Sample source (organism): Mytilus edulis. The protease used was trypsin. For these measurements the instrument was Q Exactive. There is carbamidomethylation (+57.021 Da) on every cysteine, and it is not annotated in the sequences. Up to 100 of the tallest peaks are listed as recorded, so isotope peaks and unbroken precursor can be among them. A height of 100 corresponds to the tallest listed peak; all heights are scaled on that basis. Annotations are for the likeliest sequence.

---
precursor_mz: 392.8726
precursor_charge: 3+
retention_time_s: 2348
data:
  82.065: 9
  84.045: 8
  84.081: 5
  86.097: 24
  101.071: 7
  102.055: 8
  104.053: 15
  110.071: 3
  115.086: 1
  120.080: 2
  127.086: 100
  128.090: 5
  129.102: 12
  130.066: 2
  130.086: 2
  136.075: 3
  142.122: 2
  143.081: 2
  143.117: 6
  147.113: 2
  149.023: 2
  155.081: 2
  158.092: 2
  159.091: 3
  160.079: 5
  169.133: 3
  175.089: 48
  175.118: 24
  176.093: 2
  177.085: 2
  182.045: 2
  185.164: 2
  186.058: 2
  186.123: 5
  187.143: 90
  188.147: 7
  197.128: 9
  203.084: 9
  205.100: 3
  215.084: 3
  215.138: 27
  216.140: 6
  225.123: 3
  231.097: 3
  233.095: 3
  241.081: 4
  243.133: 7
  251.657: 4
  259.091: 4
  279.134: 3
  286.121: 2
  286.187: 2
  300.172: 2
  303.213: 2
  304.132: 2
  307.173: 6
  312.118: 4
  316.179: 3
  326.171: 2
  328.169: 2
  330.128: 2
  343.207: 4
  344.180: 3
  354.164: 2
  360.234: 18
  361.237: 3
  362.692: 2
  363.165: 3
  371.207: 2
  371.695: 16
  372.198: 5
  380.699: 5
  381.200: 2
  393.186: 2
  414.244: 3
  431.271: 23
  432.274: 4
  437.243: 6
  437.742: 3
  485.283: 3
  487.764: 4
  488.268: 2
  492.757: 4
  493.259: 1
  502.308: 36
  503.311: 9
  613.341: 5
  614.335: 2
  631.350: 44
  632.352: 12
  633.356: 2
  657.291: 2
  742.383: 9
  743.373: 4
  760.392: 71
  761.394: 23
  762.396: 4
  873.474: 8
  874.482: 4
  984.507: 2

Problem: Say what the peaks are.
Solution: 175.118 (y1 +R) | 303.213 (y2 +K) | 360.234 (y3 +G) | 431.271 (y4 +A) | 502.308 (y5 +A) | 251.657 (y5²⁺) | 631.350 (y6 +E) | 316.179 (y6²⁺) | 760.392 (y7 +E) | 380.699 (y7²⁺) | 873.474 (y8 +L) | 437.243 (y8²⁺) | 487.764 (y9²⁺ +T) | 203.084 (b2 +AM) | 304.132 (b3 +T) | 158.092 (y1-NH3) | 286.187 (y2-NH3) | 343.207 (y3-NH3) | 414.244 (y4-NH3) | 485.283 (y5-NH3) | 613.341 (y6-H2O) | 307.173 (y6-H2O²⁺) | 742.383 (y7-H2O) | 743.373 (y7-NH3) | 371.695 (y7-H2O²⁺) | 286.121 (b3-H2O) | 657.291 (b6-H2O) | 175.089 (a2) | 115.086 (internal-AA-CO) | 143.081 (internal-AA) | 186.123 (internal-GK) | 187.143 (internal-TL-CO) | 197.128 (internal-TL-H2O) | 205.100 (internal-MT-CO) | 215.084 (internal-MT-H2O) | 215.138 (internal-TL) | 225.123 (internal-LE-H2O) | 231.097 (internal-EE-CO) | 233.095 (internal-MT) | 241.081 (internal-EE-H2O) | 243.133 (internal-LE) | 259.091 (internal-EE) | 312.118 (internal-EEA-H2O) | 326.171 (internal-TLE-H2O) | 330.128 (internal-EEA) | 344.180 (internal-TLE) | 84.045 (immonium E-H2O) | 84.081 (immonium K-NH3) | 86.097 (immonium L/I) | 102.055 (immonium E) | 104.053 (immonium M) | 176.093 (a2 iso1) | 188.147 (internal-TL-CO iso1) | 216.140 (internal-TL iso1) | 361.237 (y3 iso1) | 372.198 (y7-H2O²⁺ iso1) | 381.200 (y7²⁺ iso1) | 432.274 (y4 iso1) | 437.742 (y8²⁺ iso1) | 488.268 (y9²⁺ iso1) | 503.311 (y5 iso1) | 632.352 (y6 iso1) | 633.356 (y6 iso2) | 761.394 (y7 iso1) | 762.396 (y7 iso2) | 874.482 (y8 iso1)

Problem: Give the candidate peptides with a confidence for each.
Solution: AMTLEEAAGKR
Match confidence: confident

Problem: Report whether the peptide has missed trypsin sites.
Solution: Missed sites: 1, after K10.

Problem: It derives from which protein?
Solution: NAD-dependent epimerase/dehydratase domain-containing protein (MEDL_32712, A0A8S3SEA7), residues 245 to 255.

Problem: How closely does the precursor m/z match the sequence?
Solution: Error -0.8 ppm vs. calculated m/z 392.8729.